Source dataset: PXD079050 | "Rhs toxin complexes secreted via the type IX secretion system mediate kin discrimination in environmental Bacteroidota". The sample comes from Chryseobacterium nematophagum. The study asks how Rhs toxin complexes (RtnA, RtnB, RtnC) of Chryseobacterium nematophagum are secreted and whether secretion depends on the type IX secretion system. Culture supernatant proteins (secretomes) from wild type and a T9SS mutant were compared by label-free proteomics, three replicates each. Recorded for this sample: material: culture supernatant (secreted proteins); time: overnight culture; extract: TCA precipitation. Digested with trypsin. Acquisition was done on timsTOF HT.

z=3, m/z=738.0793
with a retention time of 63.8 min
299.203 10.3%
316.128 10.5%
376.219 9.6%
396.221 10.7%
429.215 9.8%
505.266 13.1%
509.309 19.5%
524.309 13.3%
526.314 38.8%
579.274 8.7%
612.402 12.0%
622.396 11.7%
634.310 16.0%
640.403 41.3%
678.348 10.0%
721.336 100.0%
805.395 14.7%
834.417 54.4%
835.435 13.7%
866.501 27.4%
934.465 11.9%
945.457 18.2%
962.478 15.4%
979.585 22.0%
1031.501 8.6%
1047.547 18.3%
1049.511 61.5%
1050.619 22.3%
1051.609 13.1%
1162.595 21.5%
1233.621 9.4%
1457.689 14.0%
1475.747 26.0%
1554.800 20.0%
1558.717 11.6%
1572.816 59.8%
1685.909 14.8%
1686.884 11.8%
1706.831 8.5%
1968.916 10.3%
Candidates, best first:
1. VGGISILPELALSQLSEEQTK	0.99
Modified residues: none
Monoisotopic mass: 2211.1998 Da
Share of listed intensity explained: 73%
Bonds covered: 13 of 20
Source protein: LysR family transcriptional regulator (D1631_04525, A0A3M7TE36)
Protein positions: 238-258
Taxon: Chryseobacterium nematophagum
Observed mass: 2211.216 Da
Marked peaks:
299.203 10.3% unknown
316.128 10.5% unknown
376.219 9.6% y3
396.221 10.7% b5-18
429.215 9.8% unknown
505.266 13.1% y4
509.309 19.5% b6-18
524.309 13.3% internal PELAL
526.314 38.8% unknown
579.274 8.7% unknown
612.402 12.0% unknown
622.396 11.7% b7-18
634.310 16.0% y5
640.403 41.3% b7
678.348 10.0% unknown
721.336 100.0% y6
805.395 14.7% unknown
834.417 54.4% y7
835.435 13.7% unknown
866.501 27.4% b9
934.465 11.9% unknown
945.457 18.2% y8-17
962.478 15.4% y8
979.585 22.0% b10
1031.501 8.6% y9-18
1047.547 18.3% unknown
1049.511 61.5% y9
1050.619 22.3% b11
1051.609 13.1% unknown
1162.595 21.5% y10
1233.621 9.4% y11
1457.689 14.0% unknown
1475.747 26.0% y13
1554.800 20.0% y14-18
1558.717 11.6% unknown
1572.816 59.8% y14
1685.909 14.8% y15
1686.884 11.8% unknown
1706.831 8.5% unknown
1968.916 10.3% unknown
Likely also present: WELLQQVDTSTR (2+), giving b2 316.128 | b3 429.215 | y5 579.274 | y8 934.465 | y9 1047.547